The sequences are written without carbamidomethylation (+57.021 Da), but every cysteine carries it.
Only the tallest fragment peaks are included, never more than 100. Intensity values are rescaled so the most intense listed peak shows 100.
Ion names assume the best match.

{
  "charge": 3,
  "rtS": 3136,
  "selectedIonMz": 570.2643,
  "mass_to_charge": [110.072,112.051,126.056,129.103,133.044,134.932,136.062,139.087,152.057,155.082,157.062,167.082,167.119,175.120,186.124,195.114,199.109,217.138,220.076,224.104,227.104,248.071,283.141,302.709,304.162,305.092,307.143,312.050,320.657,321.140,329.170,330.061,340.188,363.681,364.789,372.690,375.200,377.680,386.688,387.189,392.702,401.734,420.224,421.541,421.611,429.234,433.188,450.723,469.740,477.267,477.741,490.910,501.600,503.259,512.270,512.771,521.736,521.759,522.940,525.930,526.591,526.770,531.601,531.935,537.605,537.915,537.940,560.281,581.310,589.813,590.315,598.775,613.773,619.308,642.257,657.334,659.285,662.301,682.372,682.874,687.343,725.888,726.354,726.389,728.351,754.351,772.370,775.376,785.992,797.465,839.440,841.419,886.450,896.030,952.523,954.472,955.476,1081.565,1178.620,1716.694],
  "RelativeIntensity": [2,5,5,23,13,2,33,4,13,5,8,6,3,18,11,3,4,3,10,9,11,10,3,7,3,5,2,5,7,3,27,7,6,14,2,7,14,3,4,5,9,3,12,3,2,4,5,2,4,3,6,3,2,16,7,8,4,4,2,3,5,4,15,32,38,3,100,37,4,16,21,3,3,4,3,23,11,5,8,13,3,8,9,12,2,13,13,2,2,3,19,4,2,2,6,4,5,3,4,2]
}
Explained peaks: 175.120 (y1+) | 304.162 (y2+) | 375.200 (y3+) | 503.259 (y4+) | 560.281 (y5+) | 657.334 (y6+) | 329.170 (y6++) | 248.071 (b2+) | 305.092 (b3+) | 433.188 (b4+) | 659.285 (b6+) | 772.370 (b7+) | 386.688 (b7++) | 320.657 (y6-NH3++) | 726.354 (y7-H3PO4+) | 363.681 (y7-H3PO4++) | 839.440 (y8-H3PO4+) | 420.224 (y8-H3PO4++) | 952.523 (y9-H3PO4+) | 1081.565 (y10-H3PO4+) | 1178.620 (y11-H3PO4+) | 589.813 (y11-H3PO4++) | 682.372 (y13-H3PO4++) | 725.888 (y14-H3PO4++) | 642.257 (b6-NH3+) | 321.140 (b6-H2O++) | 754.351 (b7-H2O+) | 377.680 (b7-H2O++) | 954.472 (b9-H3PO4+) | 477.741 (b9-H3PO4++) | 133.044 (a1+) | 220.076 (a2+) | 537.605 (precursor-H3PO4+++) | 155.082 (internal PG) | 186.124 (internal GK) | 199.109 (internal PE-CO) | 227.104 (internal PE) | 283.141 (internal PGQ) | 340.188 (internal PEL) | 590.315 (y11-H3PO4++ isotope) | 682.874 (y13-H3PO4++ isotope) | 726.389 (y14-H3PO4++ isotope) | 955.476 (b9-H3PO4+ isotope)
Best match: CSGKPELLS[Phospho]PGQAER (confidence 99%)
Formula: C67H114N21O27PS
Error: +3.5 ppm
Species: Homo sapiens
Order taken from the database: C1-S2, P5-E6, L8-S9

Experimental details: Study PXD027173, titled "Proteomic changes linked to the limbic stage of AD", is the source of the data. The biological source of the sample is Homo sapiens. Recorded for this sample: material: brain tissue, perirhinal cortex; clinical group: Alzheimer's disease (Braak stage III-IV); extract: Fe(III)-IMAC phosphopeptide enrichment. Protease: trypsin. Peptides were fragmented with HCD and the spectra were recorded on Q Exactive HF.